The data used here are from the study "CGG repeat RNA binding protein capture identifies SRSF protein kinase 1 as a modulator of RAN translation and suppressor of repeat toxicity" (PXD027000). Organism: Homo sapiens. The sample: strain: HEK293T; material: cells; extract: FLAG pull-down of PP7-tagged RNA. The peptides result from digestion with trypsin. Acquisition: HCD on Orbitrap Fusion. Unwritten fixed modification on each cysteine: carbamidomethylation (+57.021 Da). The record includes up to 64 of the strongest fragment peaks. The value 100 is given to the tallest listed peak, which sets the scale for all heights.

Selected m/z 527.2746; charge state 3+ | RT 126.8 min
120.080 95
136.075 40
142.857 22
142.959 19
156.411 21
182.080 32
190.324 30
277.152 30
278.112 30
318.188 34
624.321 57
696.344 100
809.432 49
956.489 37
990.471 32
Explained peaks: 318.188 (y2); 696.344 (y5); 809.432 (y6); 956.489 (y7); 624.321 (b5); 278.112 (internal NY); 120.080 (imm(F)); 136.075 (imm(Y))
Suggested sequence: SK(+8)DWVFLNYTYK(+8)
Estimated probability: 85%
Alternatives: another sequence or form, 15%
Elemental formula: C64[13C]12H106N12[15N]4O20
Calculated monoisotopic mass: 1578.8053 Da
Error: -2.1 ppm
Explained intensity: 70%
Bonds covered: 4 of 11
Source protein: Serine/threonine-protein kinase 38-like (STK38L, Q9Y2H1)
Residues: 433-444
Order taken from the database: S1-V5, N8-T10, Y11-K12